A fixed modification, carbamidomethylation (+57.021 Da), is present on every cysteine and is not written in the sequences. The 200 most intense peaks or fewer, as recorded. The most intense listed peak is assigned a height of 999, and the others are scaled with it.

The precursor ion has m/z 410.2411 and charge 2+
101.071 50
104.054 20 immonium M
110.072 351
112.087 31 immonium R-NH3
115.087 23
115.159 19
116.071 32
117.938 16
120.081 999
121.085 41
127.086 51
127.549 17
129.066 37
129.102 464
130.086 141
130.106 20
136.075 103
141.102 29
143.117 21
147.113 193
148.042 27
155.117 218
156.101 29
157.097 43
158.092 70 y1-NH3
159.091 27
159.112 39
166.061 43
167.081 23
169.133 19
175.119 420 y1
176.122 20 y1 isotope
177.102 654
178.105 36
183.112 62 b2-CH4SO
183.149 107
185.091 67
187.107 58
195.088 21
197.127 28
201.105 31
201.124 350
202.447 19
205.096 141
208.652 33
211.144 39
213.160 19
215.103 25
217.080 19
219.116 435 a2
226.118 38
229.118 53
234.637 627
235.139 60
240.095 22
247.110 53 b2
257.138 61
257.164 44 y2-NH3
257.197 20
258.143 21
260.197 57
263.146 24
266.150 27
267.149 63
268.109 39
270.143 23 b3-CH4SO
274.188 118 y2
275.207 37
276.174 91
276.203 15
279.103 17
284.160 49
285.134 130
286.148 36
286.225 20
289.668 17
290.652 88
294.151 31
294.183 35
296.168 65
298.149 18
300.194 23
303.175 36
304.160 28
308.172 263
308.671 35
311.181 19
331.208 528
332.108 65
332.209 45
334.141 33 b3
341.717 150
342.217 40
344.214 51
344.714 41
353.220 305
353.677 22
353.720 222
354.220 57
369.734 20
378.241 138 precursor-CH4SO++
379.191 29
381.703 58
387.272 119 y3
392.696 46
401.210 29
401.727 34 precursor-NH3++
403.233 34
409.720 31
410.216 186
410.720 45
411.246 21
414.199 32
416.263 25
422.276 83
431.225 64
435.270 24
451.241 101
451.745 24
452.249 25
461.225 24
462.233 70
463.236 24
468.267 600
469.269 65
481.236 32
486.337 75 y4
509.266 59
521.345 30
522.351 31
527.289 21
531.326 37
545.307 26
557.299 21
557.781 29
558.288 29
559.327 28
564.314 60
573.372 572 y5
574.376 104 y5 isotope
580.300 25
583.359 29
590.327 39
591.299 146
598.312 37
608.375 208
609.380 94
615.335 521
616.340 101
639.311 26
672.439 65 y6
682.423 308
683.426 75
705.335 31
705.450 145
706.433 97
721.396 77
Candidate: M(ox)VSVLVR
Estimated probability: 99%
Not ruled out: none in contention
Mods: oxidation on M1 | Calculated monoisotopic mass: 818.4684 Da | Mass error: -0.9 ppm | Share of listed intensity explained: 16% | Source protein: Protein amnionless (Amn, Q99JB7) | Organism: Mus musculus | Observed mass: 818.468 Da | Residues the ladder does not order: none

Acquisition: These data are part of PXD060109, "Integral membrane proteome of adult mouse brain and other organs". Sample species: Mus musculus. Sample conditions: genotype: wild type; material: kidney; extract: integral membrane fraction (carbonate-extracted); time: adult. Digestion of the proteins employed trypsin.